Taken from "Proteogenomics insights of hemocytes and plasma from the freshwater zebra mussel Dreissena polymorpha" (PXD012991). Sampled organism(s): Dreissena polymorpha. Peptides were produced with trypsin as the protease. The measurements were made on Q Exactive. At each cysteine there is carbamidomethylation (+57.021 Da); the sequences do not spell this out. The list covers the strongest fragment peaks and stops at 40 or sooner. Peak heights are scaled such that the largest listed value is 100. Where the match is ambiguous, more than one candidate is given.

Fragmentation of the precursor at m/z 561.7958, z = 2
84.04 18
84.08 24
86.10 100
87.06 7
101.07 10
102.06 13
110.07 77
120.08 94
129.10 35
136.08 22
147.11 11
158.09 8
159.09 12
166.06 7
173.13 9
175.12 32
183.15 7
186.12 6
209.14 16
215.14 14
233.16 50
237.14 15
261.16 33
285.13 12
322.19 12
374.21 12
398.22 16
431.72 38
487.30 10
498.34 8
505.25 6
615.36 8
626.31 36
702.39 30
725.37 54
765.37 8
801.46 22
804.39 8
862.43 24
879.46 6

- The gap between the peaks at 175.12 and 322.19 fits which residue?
  The distance between the peaks is 147.07, which fits the residue mass of phenylalanine (F), 147.07.

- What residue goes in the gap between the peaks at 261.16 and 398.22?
  They sit 137.06 apart, and that matches histidine (H) (residue mass 137.06).

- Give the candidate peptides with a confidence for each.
  IFHAGKM(+15.99)FR (probable, 95%)

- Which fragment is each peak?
  Imm-K-NH3 at 84.08, Imm-L/I at 86.10, Imm-H at 110.07, Imm-F at 120.08, y1-NH3 at 158.09, y1 at 175.12, int GK at 186.12, a2 at 233.16, b2 at 261.16, int FH at 285.13, y2 at 322.19, b3 at 398.22, y7++ at 431.72, y8++ at 505.25, y6 at 725.37, y7 at 862.43

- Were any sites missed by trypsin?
  1, C-terminal to K6.

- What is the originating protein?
  Amine oxidase (DPMN_108963, A0A9D4K9S2), residues 271 to 279.

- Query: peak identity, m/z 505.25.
  For m/z 505.25, the assignment is y8++: the last 8 residues (FHAGKMFR), charge 2+.

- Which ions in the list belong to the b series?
  b2 and b3.